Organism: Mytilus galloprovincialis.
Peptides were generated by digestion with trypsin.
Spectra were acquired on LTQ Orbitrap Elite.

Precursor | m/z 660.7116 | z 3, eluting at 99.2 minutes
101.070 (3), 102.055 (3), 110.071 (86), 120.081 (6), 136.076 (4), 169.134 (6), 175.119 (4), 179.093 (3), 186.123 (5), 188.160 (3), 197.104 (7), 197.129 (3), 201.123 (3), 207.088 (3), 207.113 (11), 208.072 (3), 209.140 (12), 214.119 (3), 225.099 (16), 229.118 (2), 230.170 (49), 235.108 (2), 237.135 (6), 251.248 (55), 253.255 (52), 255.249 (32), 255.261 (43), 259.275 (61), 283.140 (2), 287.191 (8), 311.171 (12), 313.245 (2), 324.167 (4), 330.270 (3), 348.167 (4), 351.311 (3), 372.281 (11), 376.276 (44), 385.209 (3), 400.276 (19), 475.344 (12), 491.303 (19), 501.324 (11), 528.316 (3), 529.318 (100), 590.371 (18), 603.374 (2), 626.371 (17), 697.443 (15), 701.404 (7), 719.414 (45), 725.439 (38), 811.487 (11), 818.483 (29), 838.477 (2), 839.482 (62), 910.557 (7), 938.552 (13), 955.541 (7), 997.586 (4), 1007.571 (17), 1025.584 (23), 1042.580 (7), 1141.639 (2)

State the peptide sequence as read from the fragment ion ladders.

With m/z 660.7116 and charge 3+, the precursor has a neutral mass of 1979.113 Da.

The y series goes from the C-terminus, and its starting value is water plus a proton (19.018):
y1 376.276: +357.258 = K(+229.16)
y2 491.303: +115.027 = D
y3 590.371: +99.068 = V
y4 719.414: +129.043 = E
y5 818.483: +99.069 = V
y6 955.541: +137.058 = H
y7 1042.580: +87.039 = S
y8 1141.639: +99.059 = V
Last y -> MH+ (whole peptide): 838.48 = a gap (residues unknown)

b series, N-terminal residue first, counted from a proton (1.007):
b1 287.191: +286.184 = G with the terminal +229.16
b2 400.276: +113.085 = L/I
b3 529.318: +129.042 = E
b4 626.371: +97.053 = P
b5 725.439: +99.068 = V
b6 839.482: +114.043 = N
b7 938.552: +99.070 = V
b8 1025.584: +87.032 = S

The matched sequence, (tmt)-GIEPVNVSHVEVDK(tmt), has a theoretical mass of 1979.109 Da. Caveat: nothing in these steps tells L from I.

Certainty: very high, 99%
Interpreted peaks: b3 529.318, imm H 110.071, b6 839.482, whole tag 230.170, y4 719.414, y1 376.276, b5 725.439, y5 818.483, b8 1025.584, b2 400.276, y2 491.303, y3 590.371, b8-H2O 1007.571, b4 626.371, int(SH) 225.099, a5 697.443, b7 938.552, int(HV-CO) 209.140, int(PVN) 311.171, a2 372.281, a6 811.487, a3 501.324, b1 287.191, int(SH-CO) 197.104, a7 910.557, y4-H2O 701.404, y7 1042.580, y6 955.541, int(PV-CO) 169.134, int(HV) 237.135, int(VN-CO) 186.123, a8 997.586, int(VSH) 324.167, int(VN) 214.119, int(PV) 197.129, imm E 102.055, int(VE-CO) 201.123, int(SH-H2O) 207.088, int(VE) 229.118, y8 1141.639